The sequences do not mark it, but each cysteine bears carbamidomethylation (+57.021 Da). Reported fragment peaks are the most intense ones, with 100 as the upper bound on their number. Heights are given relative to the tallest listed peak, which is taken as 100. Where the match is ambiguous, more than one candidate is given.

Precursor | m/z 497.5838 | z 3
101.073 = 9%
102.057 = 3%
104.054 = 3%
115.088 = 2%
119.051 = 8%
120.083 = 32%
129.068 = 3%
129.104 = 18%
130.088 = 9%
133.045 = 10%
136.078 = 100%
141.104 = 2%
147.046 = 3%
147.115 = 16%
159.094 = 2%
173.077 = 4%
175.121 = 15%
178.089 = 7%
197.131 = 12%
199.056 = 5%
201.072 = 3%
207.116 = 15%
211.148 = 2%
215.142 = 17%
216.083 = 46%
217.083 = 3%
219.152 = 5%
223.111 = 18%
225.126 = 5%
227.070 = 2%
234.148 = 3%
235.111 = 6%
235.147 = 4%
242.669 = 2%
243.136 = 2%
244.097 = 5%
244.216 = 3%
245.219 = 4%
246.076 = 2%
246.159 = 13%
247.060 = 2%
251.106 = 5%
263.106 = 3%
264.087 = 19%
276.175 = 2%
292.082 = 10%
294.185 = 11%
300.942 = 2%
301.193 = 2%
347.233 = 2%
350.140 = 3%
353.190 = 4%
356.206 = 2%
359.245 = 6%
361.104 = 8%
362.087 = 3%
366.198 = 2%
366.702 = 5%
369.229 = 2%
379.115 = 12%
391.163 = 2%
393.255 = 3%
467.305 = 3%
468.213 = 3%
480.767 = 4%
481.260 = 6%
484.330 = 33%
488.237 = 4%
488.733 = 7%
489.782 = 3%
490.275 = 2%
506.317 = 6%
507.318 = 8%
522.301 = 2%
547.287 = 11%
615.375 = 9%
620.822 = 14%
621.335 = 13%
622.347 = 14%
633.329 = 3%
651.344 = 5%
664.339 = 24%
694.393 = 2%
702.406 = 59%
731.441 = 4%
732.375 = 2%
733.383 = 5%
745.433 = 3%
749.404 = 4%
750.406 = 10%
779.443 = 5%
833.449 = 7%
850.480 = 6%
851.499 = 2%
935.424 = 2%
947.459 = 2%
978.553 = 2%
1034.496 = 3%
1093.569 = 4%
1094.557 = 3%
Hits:
- YSFDQAKEEVFK (99%)
Modifications: none; Calculated mass: 1489.7089 Da; Precursor mass error: +13.8 ppm; Backbone bonds with an ion: 10 of 11; Measured neutral mass: 1489.730 Da
Assigned peaks:
- 101.073: Imm-Q
- 102.057: Imm-E
- 120.083: Imm-F
- 129.104: y1-H2O
- 130.088: y1-NH3
- 136.078: Imm-Y
- 147.115: y1
- 197.131: y3 2+
- 223.111: a2
- 251.106: b2
- 276.175: y2-H2O
- 294.185: y2
- 350.140: internal-SFD
- 393.255: y3
- 480.767: y8-H2O 2+
- 481.260: y8-NH3 2+
- 522.301: y4
- 547.287: y9 2+
- 620.822: y10 2+
- 633.329: y5-H2O
- 651.344: y5
- 664.339: y11 2+
- 779.443: y6
- 833.449: y7-NH3
- 850.480: y7
- 1093.569: y9
Likely interfering peptide: CMSMPLVR, charge 2, m/z 497.24; its peaks: y1 175.121, b2 292.082, b3 379.115, y4 484.330, y5 615.375, y6 702.406

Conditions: Recorded for this sample: material: bacterial cells; medium: meat simulation medium; time: exponential growth phase. Digest: trypsin. Mass spectrometer: Q Exactive HF-X. Fragmentation method: HCD.